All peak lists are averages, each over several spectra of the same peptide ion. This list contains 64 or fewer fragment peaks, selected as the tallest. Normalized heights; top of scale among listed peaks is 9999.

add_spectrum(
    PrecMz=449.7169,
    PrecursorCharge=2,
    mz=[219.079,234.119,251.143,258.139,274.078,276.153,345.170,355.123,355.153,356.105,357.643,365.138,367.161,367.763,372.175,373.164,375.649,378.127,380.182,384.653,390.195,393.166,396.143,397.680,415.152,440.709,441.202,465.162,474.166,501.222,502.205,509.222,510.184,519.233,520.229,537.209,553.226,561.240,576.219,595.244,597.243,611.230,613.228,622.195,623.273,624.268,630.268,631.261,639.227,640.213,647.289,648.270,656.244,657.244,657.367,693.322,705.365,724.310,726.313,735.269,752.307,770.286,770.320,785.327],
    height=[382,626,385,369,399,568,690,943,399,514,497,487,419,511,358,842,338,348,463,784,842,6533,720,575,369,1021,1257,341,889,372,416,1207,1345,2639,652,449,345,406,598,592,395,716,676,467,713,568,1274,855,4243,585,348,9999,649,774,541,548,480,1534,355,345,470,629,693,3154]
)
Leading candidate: LHEENEK (secure, 99%)
Bonds covered: 6 of 6
Order not shown by the fragments: none
Peaks accounted for:
- y2, 276.153
- y3, 390.195
- y4, 519.233
- y5, 648.270
- y6, 785.327
- y6++, 393.166
- b2, 251.143
- b3, 380.182
- b4, 509.222
- b5, 623.273
- b6, 752.307
- y2-H2O, 258.139
- y3-H2O, 372.175
- y3-NH3, 373.164
- y4-H2O, 501.222
- y4-NH3, 502.205
- y5-H2O, 630.268
- y5-NH3, 631.261
- y6-NH3++, 384.653
- b6-NH3, 735.269
- a6, 724.310
- p-H2O++, 440.709
- p-NH3++, 441.202
- int(HEE-H2O), 378.127
- int(HEE), 396.143
- int(HEEN), 510.184
- y4 isotope, 520.229
- b5 isotope, 624.268

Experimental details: Sample source (organism): Zea mays. Method used for fragmentation: CID.